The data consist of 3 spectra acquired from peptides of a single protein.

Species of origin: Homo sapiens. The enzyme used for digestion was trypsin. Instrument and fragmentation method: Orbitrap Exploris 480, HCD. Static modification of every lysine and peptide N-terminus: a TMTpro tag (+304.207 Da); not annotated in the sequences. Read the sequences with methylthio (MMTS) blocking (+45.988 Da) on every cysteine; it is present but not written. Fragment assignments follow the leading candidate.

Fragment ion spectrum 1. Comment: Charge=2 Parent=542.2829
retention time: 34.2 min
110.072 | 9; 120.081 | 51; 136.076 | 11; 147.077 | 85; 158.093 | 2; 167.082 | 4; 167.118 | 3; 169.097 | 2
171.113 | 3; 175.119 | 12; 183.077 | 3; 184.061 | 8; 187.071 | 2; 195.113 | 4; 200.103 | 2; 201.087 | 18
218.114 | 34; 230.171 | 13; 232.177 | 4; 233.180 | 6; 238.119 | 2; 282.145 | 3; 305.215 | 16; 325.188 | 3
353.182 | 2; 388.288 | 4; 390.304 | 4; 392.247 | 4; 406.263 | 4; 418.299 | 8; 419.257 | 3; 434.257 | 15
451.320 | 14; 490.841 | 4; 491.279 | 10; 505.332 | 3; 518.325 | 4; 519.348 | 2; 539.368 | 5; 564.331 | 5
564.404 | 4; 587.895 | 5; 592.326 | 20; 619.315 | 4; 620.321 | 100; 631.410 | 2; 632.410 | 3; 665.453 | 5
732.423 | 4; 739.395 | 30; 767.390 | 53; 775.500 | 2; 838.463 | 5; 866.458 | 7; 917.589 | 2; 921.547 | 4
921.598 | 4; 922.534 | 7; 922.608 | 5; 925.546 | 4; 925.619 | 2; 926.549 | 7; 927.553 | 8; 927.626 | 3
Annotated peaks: y1+ at 147.08; y2+ at 218.11; b1+ at 434.26; b2+ at 491.28; b3+ at 620.32; b4+ at 767.39; b5+ at 866.46; y2-H2O+ at 200.10; y2-NH3+ at 201.09; a1+ at 406.26; a3+ at 592.33; a4+ at 739.40; a5+ at 838.46; VA internal at 171.11; GE internal at 187.07; Imm-F at 120.08; tag ion at 305.22
Best candidate: EGEFVAQ
Reliability: very likely, 95%

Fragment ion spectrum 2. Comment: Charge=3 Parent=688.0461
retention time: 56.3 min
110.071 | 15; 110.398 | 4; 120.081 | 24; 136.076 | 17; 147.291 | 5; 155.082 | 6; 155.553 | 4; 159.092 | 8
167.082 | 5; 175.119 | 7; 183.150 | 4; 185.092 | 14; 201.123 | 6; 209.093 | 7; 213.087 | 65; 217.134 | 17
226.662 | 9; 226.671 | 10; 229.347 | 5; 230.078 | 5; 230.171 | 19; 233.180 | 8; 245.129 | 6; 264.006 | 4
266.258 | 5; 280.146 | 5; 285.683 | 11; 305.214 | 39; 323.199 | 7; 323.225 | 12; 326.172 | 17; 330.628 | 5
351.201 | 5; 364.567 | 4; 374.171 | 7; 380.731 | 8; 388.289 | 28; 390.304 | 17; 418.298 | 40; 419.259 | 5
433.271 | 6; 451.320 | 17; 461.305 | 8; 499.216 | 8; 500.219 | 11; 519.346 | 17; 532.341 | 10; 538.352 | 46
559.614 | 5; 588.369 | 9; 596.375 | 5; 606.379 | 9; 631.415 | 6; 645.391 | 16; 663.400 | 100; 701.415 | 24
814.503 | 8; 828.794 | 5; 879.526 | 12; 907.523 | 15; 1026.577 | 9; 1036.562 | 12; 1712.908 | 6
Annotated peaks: y2+ at 538.35; y3+ at 701.42; y4+ at 814.50; y6+ at 1026.58; b1+ at 418.30; b2+ at 519.35; b3+ at 606.38; b4+ at 663.40; b6+ at 907.52; b7+ at 1036.56; b3-H2O+ at 588.37; b4-H2O+ at 645.39; a1+ at 390.30; a6+ at 879.53; GP internal at 155.08; PD-CO internal at 185.09; PD internal at 213.09; PF-CO internal at 217.13; PF internal at 245.13; PDL internal at 326.17; PFE internal at 374.17; YK internal at 596.38; Imm-F at 120.08; Imm-Y at 136.08; tag ion at 305.21
Best candidate: ITSGPFEPDLYKS
Reliability: near certain, 99%

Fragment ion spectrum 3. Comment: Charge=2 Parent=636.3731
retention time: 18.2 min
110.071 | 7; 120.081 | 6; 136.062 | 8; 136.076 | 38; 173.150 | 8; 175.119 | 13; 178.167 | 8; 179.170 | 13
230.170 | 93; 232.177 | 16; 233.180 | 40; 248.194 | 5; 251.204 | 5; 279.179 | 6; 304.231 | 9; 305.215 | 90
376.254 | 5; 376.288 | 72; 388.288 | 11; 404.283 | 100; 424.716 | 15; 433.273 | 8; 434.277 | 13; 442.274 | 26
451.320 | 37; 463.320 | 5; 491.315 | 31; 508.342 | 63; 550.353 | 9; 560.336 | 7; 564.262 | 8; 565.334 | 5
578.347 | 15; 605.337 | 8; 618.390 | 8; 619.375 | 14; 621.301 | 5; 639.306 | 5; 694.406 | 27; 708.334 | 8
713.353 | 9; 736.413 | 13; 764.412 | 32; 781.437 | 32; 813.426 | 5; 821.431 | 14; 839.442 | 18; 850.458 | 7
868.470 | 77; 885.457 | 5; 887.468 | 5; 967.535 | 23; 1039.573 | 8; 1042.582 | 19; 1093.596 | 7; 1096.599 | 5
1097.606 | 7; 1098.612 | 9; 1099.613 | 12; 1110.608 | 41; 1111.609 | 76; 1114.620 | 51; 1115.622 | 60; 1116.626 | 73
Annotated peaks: y1+ at 451.32; y2+ at 508.34; y4+ at 694.41; y5+ at 781.44; y6+ at 868.47; b1+ at 404.28; b2+ at 491.32; b3+ at 578.35; b5+ at 764.41; b6+ at 821.43; y3-H2O+ at 619.38; y6-H2O+ at 850.46; b3-H2O+ at 560.34; a1+ at 376.29; a2+ at 463.32; a3+ at 550.35; a5+ at 736.41; tag ion at 305.22
Best candidate: VSSGEGK
Reliability: very likely, 95%

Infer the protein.
Proliferation-associated protein 2G4 (PA2G4, Q9UQ80).

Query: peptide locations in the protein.
VSSGEGK (230-236), EGEFVAQ (312-318), ITSGPFEPDLYKS (333-345).

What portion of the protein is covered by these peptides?
Sequence coverage: 27/394 residues, 7%.